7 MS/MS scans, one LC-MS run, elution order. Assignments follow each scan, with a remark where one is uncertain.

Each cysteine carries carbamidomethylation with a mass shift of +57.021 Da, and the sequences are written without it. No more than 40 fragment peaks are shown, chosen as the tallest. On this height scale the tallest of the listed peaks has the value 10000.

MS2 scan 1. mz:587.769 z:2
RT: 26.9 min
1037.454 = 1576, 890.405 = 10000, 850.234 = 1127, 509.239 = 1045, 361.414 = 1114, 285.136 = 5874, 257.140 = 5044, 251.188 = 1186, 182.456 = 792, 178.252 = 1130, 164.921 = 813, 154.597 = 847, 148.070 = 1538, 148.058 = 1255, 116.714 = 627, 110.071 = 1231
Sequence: HFPCSASSGPK
Estimated confidence: toss-up
Other contenders: none
Measured neutral mass: 1173.523 Da
Fragment ions: 890.405 y9, 285.136 b2, 257.140 a2, 1037.454 y10, 110.071 immonium H

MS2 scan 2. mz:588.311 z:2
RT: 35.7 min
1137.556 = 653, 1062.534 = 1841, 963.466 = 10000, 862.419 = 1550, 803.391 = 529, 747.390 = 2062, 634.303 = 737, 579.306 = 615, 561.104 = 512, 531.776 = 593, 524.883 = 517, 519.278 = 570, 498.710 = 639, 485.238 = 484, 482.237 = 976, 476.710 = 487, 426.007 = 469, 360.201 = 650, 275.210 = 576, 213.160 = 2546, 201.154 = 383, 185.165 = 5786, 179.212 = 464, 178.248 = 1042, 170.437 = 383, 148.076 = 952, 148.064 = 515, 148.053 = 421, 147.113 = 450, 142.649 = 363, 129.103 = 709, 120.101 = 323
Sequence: IVTDIDDEKK
Estimated confidence: near certain
Other contenders: none
Formula: C50H86N12O20; Matched intensity: 75%; Bonds covered: 8 of 9; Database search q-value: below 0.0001; Measured neutral mass: 1174.607 Da
Fragment ions: 963.466 y8, 185.165 a2, 213.160 b2, 747.390 y6, 1062.534 y9, 862.419 y7, 482.237 y8²⁺, 634.303 y5, 129.103 y1-H2O, 579.306 p-H2O²⁺, 531.776 y9²⁺, 275.210 y2, 519.278 y4, 147.113 y1

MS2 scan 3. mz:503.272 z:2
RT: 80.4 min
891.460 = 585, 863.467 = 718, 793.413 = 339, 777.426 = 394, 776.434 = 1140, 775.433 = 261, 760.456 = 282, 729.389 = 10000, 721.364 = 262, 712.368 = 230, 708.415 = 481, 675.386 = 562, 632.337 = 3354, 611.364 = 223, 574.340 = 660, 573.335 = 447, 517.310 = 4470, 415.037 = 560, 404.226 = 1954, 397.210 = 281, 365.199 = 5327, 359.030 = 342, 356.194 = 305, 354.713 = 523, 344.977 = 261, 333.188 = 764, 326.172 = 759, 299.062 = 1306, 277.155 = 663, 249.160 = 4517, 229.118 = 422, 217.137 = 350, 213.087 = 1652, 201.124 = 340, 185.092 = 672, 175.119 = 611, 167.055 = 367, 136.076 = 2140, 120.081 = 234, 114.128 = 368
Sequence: YLPDLATGR
Estimated confidence: near certain
Other contenders: none
Formula: C45H72N12O14; Matched intensity: 78%; Bonds covered: 6 of 8; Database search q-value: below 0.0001; Measured neutral mass: 1004.529 Da
Fragment ions: 729.389 y7, 365.199 y7²⁺, 249.160 a2, 517.310 y5, 632.337 y6, 136.076 immonium Y, 404.226 y4, 213.087 internal-PD, 333.188 y3, 326.172 internal-LPD, 185.092 internal-PD-CO, 277.155 b2, 175.119 y1, 229.118 internal-DL, 201.124 internal-DL-CO, 356.194 b3-H2O, 397.210 internal-PDLA, 712.368 y7-NH3

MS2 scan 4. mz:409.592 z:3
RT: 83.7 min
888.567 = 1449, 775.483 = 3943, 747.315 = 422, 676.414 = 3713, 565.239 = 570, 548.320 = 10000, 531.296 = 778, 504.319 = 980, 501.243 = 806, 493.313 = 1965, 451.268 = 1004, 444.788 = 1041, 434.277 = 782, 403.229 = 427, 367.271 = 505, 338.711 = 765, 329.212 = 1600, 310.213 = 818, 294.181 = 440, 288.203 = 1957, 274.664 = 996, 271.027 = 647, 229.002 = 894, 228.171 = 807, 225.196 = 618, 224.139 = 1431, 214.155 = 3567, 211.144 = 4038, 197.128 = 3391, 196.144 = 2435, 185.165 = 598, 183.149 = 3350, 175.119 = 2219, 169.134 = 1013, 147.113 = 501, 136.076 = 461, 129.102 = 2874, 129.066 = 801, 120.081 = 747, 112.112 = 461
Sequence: QIPLVKPYLR
Estimated confidence: near certain
Other contenders: none
Formula: C59H99N15O13; Matched intensity: 71%; Bonds covered: 8 of 9; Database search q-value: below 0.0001; Measured neutral mass: 1225.754 Da
Fragment ions: 548.320 y4, 211.144 internal-IP, 775.483 y6, 676.414 y5, 214.155 a2, 183.149 internal-IP-CO, 175.119 y1, 493.313 y8²⁺, 288.203 y2, 329.212 y8³⁺, 888.567 y7, 224.139 b2-H2O, 444.788 y7²⁺, 451.268 y3, 274.664 y4²⁺, 310.213 internal-PLV, 228.171 internal-VK, 434.277 b4-H2O, 531.296 y4-NH3, 338.711 y5²⁺, 136.076 immonium Y

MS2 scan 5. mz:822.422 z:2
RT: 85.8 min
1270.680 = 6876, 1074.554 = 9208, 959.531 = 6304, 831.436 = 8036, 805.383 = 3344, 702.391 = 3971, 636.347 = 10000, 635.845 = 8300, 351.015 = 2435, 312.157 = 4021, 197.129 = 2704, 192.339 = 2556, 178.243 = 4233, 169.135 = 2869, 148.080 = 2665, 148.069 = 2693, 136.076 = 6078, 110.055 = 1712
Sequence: [Gln->pyro-Glu]-QVYPVDKETANQLR
Estimated confidence: very likely
Other contenders: none
Formula: C72H114N20O24; Matched intensity: 78%; Bonds covered: 5 of 13; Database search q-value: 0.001; Measured neutral mass: 1642.829 Da
Fragment ions: 636.347 y11²⁺ isotope, 1074.554 y9, 635.845 y11²⁺, 831.436 y7, 1270.680 y11, 959.531 y8, 136.076 immonium Y, 312.157 internal-PVD, 702.391 y6, 169.135 internal-PV-CO, 197.129 internal-PV

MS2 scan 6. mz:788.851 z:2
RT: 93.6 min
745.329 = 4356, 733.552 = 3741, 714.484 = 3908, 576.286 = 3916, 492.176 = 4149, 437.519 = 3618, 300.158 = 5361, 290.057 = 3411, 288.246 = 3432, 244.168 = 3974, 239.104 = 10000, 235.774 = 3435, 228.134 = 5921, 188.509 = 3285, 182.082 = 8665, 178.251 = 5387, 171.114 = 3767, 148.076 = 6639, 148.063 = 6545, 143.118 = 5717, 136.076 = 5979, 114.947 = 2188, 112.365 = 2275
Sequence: AVESM[Oxidation]QTYLNNAGY
Estimated confidence: very likely
Other contenders: none
Formula: C67H101N17O25S; Matched intensity: 44%; Bonds covered: 4 of 13; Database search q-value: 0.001; Measured neutral mass: 1575.687 Da
Fragment ions: 239.104 y2, 182.082 y1, 136.076 immonium Y, 143.118 a2, 300.158 b3, 745.329 b7-H2O, 492.176 internal-ESM[Oxidation]Q, 171.114 b2

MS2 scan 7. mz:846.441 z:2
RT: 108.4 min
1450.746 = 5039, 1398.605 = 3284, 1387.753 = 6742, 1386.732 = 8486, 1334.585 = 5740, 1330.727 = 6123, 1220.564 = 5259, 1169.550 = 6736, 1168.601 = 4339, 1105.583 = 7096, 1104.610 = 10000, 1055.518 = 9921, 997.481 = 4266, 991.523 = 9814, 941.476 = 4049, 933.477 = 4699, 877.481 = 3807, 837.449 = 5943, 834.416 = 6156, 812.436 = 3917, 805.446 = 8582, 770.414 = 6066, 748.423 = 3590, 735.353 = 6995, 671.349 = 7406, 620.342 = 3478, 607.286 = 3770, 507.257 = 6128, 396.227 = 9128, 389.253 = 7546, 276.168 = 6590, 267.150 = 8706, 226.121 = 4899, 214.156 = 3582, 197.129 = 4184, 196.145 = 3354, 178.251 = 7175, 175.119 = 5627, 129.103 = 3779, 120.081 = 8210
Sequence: QLGPQLNEM[Oxidation]YIITR
Estimated confidence: near certain
Other contenders: none
Formula: C74H122N20O23S; Matched intensity: 41%; Bonds covered: 9 of 13; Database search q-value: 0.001; Measured neutral mass: 1690.867 Da
Fragment ions: 1104.610 y9-CH4SO, 1055.518 y8, 991.523 y8-CH4SO, 396.227 b4, 389.253 y3, 276.168 y2, 507.257 b5-NH3, 837.449 p-H2O²⁺, 175.119 y1, 1450.746 y12, 1168.601 y9, 941.476 y7, 812.436 y6, 877.481 y7-CH4SO, 214.156 a2, 620.342 b6-NH3
Probably mixed in: FFNDGDYVQAVM[Oxidation]DR (2+), giving 607.286 y5, 735.353 y6, 834.416 y7, 997.481 y8, 1398.605 y12

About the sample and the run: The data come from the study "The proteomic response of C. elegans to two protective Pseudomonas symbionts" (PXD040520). organism=Caenorhabditis elegans. The study asks how two protective Pseudomonas isolates from the natural C. elegans microbiota change the host proteome. Wild-type worms were raised on peptone-free medium plates with lawns of P. lurida MYb11, P. fluorescens MYb115 or the control E. coli OP50, and were harvested as young adults, with four biological replicates per diet. About 1,500 worms per replicate were lysed with SDS/guanidinium buffer, sonicated with glass beads, reduced, alkylated and digested by SP3. Label-free DDA HCD nanoLC-MS/MS used a 2 h gradient on a 50 cm C18 column with an Orbitrap Fusion Lumos. Enzyme used for proteolysis: trypsin. Spectra were acquired by HCD fragmentation; the instrument was Orbitrap Fusion Lumos.